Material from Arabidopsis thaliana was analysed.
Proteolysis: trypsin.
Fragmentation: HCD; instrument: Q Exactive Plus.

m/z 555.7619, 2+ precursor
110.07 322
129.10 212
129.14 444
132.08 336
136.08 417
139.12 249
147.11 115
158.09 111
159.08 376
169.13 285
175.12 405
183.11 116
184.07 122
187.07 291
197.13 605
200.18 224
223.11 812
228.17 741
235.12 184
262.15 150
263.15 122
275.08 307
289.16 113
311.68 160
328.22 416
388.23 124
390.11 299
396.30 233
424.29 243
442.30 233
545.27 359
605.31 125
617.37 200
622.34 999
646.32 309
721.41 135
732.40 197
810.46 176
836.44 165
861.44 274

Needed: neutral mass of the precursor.
The expression (m/z − 1.00728) × 2 evaluates to 1109.509 Da.

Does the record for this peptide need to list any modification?
Yep: carbamidomethylation on C2.

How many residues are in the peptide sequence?
A total of 9 residues.

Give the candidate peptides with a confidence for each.
NC[Carbamidomethyl]DVPHVNR, probability 90%

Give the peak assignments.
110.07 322 immonium H
129.10 212 n/a
129.14 444 n/a
132.08 336 n/a
136.08 417 n/a
139.12 249 n/a
147.11 115 n/a
158.09 111 y1-NH3
159.08 376 n/a
169.13 285 n/a
175.12 405 y1
183.11 116 n/a
184.07 122 n/a
187.07 291 n/a
197.13 605 n/a
200.18 224 n/a
223.11 812 n/a
228.17 741 n/a
235.12 184 n/a
262.15 150 n/a
263.15 122 y4++
275.08 307 b2
289.16 113 y2
311.68 160 y5++
328.22 416 n/a
388.23 124 y3
390.11 299 b3
396.30 233 n/a
424.29 243 n/a
442.30 233 n/a
545.27 359 n/a
605.31 125 y5-NH3
617.37 200 n/a
622.34 999 y5
646.32 309 n/a
721.41 135 y6
732.40 197 n/a
810.46 176 n/a
836.44 165 y7
861.44 274 n/a

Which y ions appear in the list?
y1, y2, y3, y4, y5, y6 and y7.

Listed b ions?
b2 and b3.

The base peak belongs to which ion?
m/z 622.34 corresponds to y5, i.e. the last 5 residues (PHVNR), charge 1+.